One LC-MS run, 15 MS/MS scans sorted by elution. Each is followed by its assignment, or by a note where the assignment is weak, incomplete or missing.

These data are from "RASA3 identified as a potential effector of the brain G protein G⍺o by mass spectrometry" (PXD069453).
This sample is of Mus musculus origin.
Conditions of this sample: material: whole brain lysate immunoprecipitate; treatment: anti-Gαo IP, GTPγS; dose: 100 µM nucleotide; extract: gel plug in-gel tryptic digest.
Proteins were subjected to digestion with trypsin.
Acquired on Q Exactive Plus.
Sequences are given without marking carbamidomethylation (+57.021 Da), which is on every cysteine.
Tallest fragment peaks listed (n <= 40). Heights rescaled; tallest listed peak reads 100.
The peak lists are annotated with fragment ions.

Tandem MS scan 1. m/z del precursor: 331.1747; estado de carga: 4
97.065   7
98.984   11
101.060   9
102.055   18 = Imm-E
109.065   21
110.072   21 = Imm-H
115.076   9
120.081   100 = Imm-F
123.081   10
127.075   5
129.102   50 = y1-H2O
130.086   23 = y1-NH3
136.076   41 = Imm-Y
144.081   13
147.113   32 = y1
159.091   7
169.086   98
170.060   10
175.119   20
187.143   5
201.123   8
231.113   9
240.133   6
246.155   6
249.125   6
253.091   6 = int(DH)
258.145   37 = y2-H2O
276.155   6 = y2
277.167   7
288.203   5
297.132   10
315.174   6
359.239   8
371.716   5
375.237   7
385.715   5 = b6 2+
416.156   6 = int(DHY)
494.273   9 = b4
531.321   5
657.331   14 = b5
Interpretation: LKDHYLEFEK
Chance of being right: 99%

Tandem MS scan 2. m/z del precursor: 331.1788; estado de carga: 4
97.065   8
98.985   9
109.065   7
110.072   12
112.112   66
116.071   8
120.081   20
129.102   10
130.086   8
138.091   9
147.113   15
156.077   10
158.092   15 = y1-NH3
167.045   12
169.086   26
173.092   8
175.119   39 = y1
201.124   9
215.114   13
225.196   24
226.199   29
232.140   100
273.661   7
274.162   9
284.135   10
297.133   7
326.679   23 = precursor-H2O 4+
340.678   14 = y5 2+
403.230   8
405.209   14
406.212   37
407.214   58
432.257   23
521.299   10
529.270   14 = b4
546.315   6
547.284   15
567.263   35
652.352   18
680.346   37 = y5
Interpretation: KVDWLTEKM(+15.99)R
Chance of being right: 90%

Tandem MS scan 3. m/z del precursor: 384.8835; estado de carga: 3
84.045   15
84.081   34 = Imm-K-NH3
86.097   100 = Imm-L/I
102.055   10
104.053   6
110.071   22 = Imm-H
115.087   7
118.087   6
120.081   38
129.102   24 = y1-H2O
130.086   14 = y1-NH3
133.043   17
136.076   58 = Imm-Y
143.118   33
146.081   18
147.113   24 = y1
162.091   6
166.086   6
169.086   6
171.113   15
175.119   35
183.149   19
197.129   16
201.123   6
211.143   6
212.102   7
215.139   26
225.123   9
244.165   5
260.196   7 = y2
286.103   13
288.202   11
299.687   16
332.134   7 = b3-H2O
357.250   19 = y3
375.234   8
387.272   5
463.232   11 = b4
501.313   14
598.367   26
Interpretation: HPDIYAVPIK
Chance of being right: 90%

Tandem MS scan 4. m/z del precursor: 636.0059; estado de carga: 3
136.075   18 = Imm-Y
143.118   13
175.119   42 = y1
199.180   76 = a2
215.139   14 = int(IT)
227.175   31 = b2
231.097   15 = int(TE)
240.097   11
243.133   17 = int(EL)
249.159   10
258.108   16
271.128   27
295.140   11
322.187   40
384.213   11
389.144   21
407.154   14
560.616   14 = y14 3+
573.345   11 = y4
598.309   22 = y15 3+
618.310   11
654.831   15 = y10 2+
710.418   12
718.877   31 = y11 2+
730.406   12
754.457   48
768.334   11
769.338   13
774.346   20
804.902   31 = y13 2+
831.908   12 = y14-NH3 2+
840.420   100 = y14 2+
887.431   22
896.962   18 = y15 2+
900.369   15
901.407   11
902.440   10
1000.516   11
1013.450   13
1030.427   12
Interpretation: ILAGDKNYITEDELRR
Chance of being right: 90%

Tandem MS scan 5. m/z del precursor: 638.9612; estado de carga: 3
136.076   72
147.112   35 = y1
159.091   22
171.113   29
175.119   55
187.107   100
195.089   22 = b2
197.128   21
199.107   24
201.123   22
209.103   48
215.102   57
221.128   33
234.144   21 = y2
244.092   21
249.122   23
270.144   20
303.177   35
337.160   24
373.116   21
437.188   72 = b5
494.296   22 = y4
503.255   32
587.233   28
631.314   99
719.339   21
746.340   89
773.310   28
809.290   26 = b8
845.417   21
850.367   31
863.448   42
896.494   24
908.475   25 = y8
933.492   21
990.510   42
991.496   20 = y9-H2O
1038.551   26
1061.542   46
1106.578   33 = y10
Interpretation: GHAGNPCDPTDEGIFISK
Chance of being right: 90%

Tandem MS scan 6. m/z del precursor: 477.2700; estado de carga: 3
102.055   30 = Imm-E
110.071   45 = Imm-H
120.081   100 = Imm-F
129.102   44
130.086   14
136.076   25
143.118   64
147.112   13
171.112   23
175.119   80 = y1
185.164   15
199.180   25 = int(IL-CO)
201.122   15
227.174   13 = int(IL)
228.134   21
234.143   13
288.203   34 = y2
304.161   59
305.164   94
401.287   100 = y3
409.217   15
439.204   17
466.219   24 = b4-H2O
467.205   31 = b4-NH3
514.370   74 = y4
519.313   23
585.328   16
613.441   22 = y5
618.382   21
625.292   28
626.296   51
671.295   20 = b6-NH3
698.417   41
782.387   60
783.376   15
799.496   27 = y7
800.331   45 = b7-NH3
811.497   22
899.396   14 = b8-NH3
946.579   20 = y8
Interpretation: QFAHFGEVILIR
Chance of being right: 99%

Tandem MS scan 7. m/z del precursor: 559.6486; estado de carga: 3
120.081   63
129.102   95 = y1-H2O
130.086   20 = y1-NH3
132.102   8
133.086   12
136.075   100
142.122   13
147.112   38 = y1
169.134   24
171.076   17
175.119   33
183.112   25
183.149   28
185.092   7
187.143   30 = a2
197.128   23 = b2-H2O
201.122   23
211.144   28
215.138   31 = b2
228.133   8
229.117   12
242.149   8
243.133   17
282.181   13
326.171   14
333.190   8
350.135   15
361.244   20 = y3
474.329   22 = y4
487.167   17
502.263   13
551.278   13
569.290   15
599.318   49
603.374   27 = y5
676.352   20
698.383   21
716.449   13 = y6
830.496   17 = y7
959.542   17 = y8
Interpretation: LTTSTTIENIEITIK
Chance of being right: 99%

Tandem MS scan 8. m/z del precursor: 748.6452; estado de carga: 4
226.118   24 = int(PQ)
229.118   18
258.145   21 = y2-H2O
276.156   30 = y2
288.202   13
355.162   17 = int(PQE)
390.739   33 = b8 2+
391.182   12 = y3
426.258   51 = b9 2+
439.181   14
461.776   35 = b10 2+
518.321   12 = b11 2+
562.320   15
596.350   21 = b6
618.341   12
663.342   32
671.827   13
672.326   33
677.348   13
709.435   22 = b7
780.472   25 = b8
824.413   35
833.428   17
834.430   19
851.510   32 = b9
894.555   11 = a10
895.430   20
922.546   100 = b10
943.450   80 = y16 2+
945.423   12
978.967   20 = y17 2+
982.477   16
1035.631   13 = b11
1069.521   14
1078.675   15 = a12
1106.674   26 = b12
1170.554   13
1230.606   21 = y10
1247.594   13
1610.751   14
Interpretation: VRPGSVLAAALAPQEATEPVRDVSWDEK
Chance of being right: 90%

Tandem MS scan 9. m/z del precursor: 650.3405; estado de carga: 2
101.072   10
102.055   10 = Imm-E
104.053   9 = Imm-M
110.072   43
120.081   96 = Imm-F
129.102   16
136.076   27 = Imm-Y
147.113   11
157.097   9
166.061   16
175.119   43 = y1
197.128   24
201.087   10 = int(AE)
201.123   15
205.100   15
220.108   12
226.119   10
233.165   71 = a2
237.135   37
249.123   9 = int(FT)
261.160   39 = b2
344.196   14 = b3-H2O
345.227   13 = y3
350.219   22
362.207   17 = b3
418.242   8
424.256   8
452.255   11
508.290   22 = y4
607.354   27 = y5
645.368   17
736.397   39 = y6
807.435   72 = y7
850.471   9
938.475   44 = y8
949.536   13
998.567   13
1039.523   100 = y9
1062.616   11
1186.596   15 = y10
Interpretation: IFTMAEVYGIR
Chance of being right: 99%

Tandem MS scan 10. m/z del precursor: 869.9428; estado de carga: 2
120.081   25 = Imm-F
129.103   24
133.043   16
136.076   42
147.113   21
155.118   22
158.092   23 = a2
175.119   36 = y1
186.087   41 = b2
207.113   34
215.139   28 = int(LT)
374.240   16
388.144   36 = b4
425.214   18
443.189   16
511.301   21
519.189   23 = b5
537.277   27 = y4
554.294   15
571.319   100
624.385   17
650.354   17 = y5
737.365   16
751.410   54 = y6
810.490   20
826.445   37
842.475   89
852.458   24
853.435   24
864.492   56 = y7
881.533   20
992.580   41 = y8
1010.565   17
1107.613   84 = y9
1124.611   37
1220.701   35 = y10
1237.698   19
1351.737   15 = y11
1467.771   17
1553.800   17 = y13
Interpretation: NASDMIDKLTLTFNR
Chance of being right: 99%

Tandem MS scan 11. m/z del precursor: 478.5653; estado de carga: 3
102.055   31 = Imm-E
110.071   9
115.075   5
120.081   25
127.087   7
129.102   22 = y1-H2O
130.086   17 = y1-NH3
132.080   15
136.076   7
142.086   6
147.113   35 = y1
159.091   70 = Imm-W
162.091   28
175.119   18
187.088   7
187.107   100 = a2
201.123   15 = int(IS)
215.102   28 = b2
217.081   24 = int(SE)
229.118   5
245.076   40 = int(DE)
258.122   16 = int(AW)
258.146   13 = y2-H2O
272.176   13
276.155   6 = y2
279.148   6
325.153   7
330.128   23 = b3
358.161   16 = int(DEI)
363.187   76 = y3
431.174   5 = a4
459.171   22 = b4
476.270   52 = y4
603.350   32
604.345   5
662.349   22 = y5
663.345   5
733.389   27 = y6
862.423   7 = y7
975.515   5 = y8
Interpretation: DVDEIEAWISEK
Chance of being right: 99%

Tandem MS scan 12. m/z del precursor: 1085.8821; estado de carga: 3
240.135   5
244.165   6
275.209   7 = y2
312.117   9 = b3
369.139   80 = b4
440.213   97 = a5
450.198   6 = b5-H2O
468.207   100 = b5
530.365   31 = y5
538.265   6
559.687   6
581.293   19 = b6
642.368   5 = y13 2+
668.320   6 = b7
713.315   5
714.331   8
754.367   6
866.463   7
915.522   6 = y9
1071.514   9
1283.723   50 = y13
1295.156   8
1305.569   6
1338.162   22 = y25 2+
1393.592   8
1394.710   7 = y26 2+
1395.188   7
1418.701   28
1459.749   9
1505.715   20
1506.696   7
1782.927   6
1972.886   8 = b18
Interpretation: (-17.03)-QAEGVLSSQEYVLSHTEMPGTLQAADAAIKK
Chance of being right: 90%

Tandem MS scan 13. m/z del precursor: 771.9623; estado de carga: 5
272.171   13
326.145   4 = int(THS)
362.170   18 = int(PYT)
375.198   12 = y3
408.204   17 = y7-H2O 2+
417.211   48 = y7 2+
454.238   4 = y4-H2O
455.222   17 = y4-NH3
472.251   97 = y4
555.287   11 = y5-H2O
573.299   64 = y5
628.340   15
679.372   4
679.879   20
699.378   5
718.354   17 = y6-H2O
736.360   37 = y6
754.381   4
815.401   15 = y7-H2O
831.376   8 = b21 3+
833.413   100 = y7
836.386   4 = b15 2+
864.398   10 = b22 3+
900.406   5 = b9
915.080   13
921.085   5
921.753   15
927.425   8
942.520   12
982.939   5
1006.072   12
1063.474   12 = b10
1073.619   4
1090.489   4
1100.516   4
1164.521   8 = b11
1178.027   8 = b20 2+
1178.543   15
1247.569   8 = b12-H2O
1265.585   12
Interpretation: TDSTGTHSLYTTYKDYEIMFHVSTMLPYTPNNK
Chance of being right: 90%

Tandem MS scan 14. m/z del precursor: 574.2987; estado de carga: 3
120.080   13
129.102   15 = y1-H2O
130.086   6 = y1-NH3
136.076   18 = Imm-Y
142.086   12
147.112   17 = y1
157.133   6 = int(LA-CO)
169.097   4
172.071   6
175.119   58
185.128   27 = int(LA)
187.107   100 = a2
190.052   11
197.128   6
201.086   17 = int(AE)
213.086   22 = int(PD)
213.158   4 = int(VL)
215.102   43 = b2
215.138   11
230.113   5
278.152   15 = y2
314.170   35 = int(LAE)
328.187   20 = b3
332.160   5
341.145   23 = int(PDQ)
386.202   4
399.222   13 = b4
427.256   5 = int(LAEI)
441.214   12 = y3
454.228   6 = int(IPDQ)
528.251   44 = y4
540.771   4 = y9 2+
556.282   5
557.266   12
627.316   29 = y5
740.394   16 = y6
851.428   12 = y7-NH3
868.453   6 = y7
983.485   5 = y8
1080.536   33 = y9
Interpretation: DVLAEIPDQLVSYMK
Chance of being right: 99%

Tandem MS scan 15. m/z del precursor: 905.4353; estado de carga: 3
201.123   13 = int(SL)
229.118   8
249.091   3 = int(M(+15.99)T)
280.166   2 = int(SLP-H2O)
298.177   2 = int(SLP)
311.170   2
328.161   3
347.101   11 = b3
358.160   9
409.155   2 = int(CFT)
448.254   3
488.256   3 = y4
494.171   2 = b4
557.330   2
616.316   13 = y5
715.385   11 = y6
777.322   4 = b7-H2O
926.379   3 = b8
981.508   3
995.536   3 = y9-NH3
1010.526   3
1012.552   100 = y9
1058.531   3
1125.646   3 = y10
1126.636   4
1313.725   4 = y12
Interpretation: DACFTSLMNTLM(+15.99)TSLPSLVQQQGR
Chance of being right: 80%
Competing matches: DACFTSLM(+15.99)NTLMTSLPSLVQQQGR (confidence 10%)